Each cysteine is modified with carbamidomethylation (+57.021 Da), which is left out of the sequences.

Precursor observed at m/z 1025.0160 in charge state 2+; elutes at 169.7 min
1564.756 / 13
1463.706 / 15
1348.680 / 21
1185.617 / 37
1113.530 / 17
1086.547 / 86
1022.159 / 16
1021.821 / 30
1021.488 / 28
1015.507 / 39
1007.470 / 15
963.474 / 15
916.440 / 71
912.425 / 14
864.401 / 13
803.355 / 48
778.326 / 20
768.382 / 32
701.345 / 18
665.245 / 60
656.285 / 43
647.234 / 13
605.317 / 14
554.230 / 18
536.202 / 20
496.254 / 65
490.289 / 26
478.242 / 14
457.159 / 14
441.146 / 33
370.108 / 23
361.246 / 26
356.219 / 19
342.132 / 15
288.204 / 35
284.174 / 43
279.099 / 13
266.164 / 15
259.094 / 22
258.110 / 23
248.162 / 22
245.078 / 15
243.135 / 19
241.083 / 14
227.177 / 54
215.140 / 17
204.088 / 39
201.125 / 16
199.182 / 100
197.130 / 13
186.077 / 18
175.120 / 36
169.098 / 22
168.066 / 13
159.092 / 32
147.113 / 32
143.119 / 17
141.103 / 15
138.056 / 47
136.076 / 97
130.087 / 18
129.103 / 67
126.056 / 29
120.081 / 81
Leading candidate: IIEETDYVAVLFCPDHK
How sure: 0.99
Modifications: only the fixed ones
Chemical formula: C93H141N21O29S
Share of listed intensity explained: 57%
Cleavages seen: 14 of 16
Observed mass: 2048.017 Da
Peaks accounted for: [(120.08, "imm(F)"), (129.10, "y1-H2O"), (130.09, "y1-NH3"), (136.08, "imm(Y)"), (147.11, "y1"), (199.18, "a2"), (215.14, "internal IE-CO"), (227.18, "b2"), (241.08, "internal EE-H2O"), (243.14, "internal IE"), (259.09, "internal EE"), (266.16, "y2-H2O"), (279.10, "internal DY"), (284.17, "y2"), (356.22, "b3"), (478.24, "y4-H2O"), (496.25, "y4"), (656.29, "y5"), (701.35, "b6"), (803.36, "y6"), (864.40, "b7"), (916.44, "y7"), (963.47, "b8"), (1015.51, "y8"), (1086.55, "y9"), (1185.62, "y10"), (1348.68, "y11"), (1463.71, "y12"), (1564.76, "y13")]

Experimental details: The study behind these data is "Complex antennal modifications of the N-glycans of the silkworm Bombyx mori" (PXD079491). Sample species: Bombyx mori. Sample conditions: extract: HILIC glycopeptide enrichment, trypsin in-solution digest. The protein sample was treated with trypsin for digestion. MS2 spectra: HCD, acquired on Q Exactive HF.